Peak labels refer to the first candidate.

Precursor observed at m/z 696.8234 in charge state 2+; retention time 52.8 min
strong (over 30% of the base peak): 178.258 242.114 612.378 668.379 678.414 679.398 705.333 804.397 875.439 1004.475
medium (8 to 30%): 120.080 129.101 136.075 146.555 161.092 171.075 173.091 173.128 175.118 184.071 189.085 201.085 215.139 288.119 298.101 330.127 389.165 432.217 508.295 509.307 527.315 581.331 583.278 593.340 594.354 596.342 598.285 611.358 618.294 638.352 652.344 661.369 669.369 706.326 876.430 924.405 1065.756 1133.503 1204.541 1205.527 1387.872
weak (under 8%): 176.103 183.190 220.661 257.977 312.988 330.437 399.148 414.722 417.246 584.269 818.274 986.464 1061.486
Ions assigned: y1 +R = 175.12 | y3 +QE = 432.22 | y4 +W = 618.29 | y5 +S = 705.33 | y6 +V = 804.40 | y7 +A = 875.44 | y8 +E = 1004.48 | y9 +E = 1133.50 | y10 +A = 1204.54 | b2 +TS = 189.09 | b4 +AE = 389.17 | y8-18 = 986.46 | b2-18 = 171.08 | b3-18 = 242.11 | a2 = 161.09 | int(SAE) = 288.12 | int(AEE) = 330.13
Candidates: {"TSAEEAVSWQER": 0.99}
Mods: none
Backbone bonds with an ion: 9 of 11
Protein match: DNA-directed DNA/RNA polymerase mu (POLM, Q9NP87)
Species: Homo sapiens
Measured neutral mass: 1391.632 Da
Order not shown by the fragments: T1-S2, Q10-E11

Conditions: Sampled organism(s): Homo sapiens. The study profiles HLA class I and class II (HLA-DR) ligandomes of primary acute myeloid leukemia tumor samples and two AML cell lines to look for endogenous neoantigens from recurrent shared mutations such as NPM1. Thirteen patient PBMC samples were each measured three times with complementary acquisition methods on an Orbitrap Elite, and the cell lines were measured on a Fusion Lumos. Measurement was carried out with no protease digestion. Fragment ions were generated by HCD.